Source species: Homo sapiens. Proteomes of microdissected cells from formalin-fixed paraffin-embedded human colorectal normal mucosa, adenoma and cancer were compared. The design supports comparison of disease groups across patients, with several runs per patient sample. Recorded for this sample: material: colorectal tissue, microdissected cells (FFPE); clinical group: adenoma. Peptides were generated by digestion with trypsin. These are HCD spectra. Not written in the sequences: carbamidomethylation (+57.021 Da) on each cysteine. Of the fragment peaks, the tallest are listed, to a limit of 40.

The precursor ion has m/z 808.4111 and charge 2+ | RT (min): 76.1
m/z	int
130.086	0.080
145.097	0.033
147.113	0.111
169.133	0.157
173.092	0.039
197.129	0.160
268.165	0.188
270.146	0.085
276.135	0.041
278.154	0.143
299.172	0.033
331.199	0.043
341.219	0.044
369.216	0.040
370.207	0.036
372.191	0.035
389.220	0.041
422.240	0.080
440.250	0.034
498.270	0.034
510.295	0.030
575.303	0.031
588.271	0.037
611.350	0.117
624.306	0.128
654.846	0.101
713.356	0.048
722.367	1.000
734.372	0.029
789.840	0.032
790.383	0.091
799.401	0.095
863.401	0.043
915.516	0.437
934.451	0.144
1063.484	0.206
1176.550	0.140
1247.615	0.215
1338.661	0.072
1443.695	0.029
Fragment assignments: y1 = 147.11, y2 = 278.15, y6 = 734.37, y7 = 863.40, y8 = 934.45, y9 = 1063.48, y11 = 1247.62, y11^2+ = 624.31, y13^2+ = 722.37, b2 = 173.09, b3 = 270.15, b4 = 369.22, b5 = 440.25, b13 = 1338.66, y1-17 = 130.09, y13-18^2+ = 713.36, b5-18 = 422.24, a2 = 145.10, a4 = 341.22, precursor-18^2+ = 799.40, int PV-28 = 169.13, int PV = 197.13, int APV = 268.17, int PVALE = 510.30
Interpretation: TAPVALEAENRGEMK, 0.99
Precursor error: +2.5 ppm; Share of listed intensity explained: 71%; Backbone bonds with an ion: 10 of 14; Source protein: Synaptotagmin-like protein 2 (SYTL2, Q9HCH5); Protein's organism: Homo sapiens; Neutral mass: 1614.808 Da; Residues the ladder does not order: T1-A2, N10-E13